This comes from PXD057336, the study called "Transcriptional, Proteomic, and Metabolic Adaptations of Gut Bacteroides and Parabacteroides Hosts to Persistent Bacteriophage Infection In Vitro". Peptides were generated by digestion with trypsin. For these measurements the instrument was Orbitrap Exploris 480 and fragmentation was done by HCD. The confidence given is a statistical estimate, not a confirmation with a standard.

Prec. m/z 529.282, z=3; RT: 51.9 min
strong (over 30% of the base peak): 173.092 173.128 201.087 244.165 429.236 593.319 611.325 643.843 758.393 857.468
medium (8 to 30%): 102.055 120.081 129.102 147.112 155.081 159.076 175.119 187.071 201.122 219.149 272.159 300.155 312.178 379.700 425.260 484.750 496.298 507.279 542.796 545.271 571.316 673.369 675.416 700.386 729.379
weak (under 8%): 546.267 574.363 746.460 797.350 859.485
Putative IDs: {"DAITTATGEAIRNPR": "very likely, 90%"}
Monoisotopic mass: 1584.8220 Da | Intensity explained: 28% | Bond coverage: 6 of 14 | Protein: UDP-N-acetylglucosamine--N-acetylmuramyl-(pentapeptide) pyrophosphoryl-undecaprenol N-acetylglucosamine transferase (murG, A0A6N2X2G0) | Protein's organism: Bacteroides intestinalis | Precursor neutral mass: 1584.824 Da | Order not fixed by the main ion series: D1-A2, T7-P14
Ions assigned:
immonium E 102.055
a2 159.076
y1 175.119
b2 187.071
a3 272.159
b3 300.155
y9^2 507.279
y10^2 542.796
y11^2 593.319
y12^2 643.843
y13^2 700.386
Probable second peptide in the scan: AEVFDALHR, charge 2, m/z 529.27; its peaks: b2 201.087, y2 312.178, y3 425.260, y4 496.298, y5 611.325, y6 758.393